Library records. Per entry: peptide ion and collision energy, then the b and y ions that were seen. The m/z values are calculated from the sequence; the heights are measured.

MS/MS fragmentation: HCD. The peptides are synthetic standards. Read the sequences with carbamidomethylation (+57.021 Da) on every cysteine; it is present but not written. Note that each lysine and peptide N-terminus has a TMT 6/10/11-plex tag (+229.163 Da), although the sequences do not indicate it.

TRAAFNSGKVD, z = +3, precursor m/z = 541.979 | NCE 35
233.113:25.0 "y2"
244.163:50.0 "b2^2+"
445.756:75.0 "b6^2+"
489.272:25.0 "b7^2+"
590.371:25.0 "y3"
647.393:100.0 "y4"
848.468:50.0 "y6"

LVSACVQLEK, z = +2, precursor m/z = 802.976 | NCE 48
343.254:100.0 "b1"
376.276:30.0 "y1"
442.323:38.0 "b2"
505.318:11.0 "y2"
529.355:32.0 "b3"
600.392:16.0 "b4"
618.402:7.0 "y3"
746.461:2.0 "y4"
760.422:18.0 "b5"
859.491:4.0 "b6"
987.549:1.0 "b7"

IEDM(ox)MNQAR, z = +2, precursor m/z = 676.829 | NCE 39
175.119:95.0 "y1"
246.156:9.0 "y2"
343.254:43.0 "b1"
374.215:8.0 "y3"
472.297:23.0 "b2"
488.258:8.0 "y4"
587.324:100.0 "b3"
619.298:15.0 "y5"
734.359:17.0 "b4"
766.333:9.0 "y6"
865.400:4.0 "b5"
979.443:7.0 "b6"

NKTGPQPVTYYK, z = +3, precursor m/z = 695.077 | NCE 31
344.213:2.0 "b1"
351.239:2.0 "b2^2+"
376.276:14.0 "y1"
401.763:6.0 "b3^2+"
430.274:13.0 "b4^2+"
478.800:4.0 "b5^2+"
500.289:8.0 "y6^2+"
539.339:20.0 "y2"
542.829:100.0 "b6^2+"
591.356:7.0 "b7^2+"
612.845:2.0 "y8^2+"
640.890:39.0 "b8^2+"
691.414:19.0 "b9^2+"
701.471:2.0 "b2"
702.402:20.0 "y3"
772.945:6.0 "b10^2+"
802.519:2.0 "b3"
803.450:42.0 "y4"
854.477:3.0 "b11^2+"
859.540:6.0 "b4"
870.508:3.0 "y11^2+"
902.518:8.0 "y5"
999.571:49.0 "y6"
1084.651:16.0 "b6"
1127.630:2.0 "y7"
1224.683:2.0 "y8"
1280.773:1.0 "b8"
1281.704:3.0 "y9"

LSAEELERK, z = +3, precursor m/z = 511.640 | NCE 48
266.692:19.0 "y2^2+"
331.213:3.0 "y3^2+"
343.254:62.0 "b1"
376.276:100.0 "y1"
387.755:15.0 "y4^2+"
430.286:84.0 "b2"
452.277:7.0 "y5^2+"
501.323:75.0 "b3"
516.798:3.0 "y6^2+"
532.377:4.0 "y2"
552.317:4.0 "y7^2+"
595.833:7.0 "y8^2+"
630.366:79.0 "b4"
661.419:2.0 "y3"
759.409:45.0 "b5"
774.503:3.0 "y4"
872.493:5.0 "b6"
1001.535:6.0 "b7"
1190.658:4.0 "y8"

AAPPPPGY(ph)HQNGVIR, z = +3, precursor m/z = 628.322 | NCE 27
175.119:26.0 "y1"
301.207:12.0 "b1"
372.244:100.0 "b2"
412.230:31.0 "y7^2+"
444.293:11.0 "y4"
469.297:36.0 "b3"
558.336:19.0 "y5"
599.286:16.0 "b9^2+"
610.782:20.0 "y10^2+"
659.309:39.0 "y11^2+"
663.316:20.0 "b10^2+"
686.394:17.0 "y6"
707.835:13.0 "y12^2+"
720.337:14.0 "b11^2+"
756.361:34.0 "y13^2+"
798.382:16.0 "b13^2+"
854.924:16.0 "b14^2+"
1123.504:13.0 "y9"
1220.557:62.0 "y10"
1317.610:15.0 "y11"

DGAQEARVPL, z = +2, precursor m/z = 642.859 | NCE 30
229.155:47.7 "y2"
328.223:4.5 "y3"
345.197:31.8 "b1"
402.219:4.5 "b2"
473.256:11.4 "b3"
479.251:100.0 "b7^2+"
528.785:51.1 "b8^2+"
555.361:65.9 "y5"
577.312:14.8 "b9^2+"
601.314:17.0 "b4"
730.357:58.0 "b5"
801.394:6.8 "b6"
812.462:4.5 "y7"
883.500:4.5 "y8"
1056.564:9.1 "b8"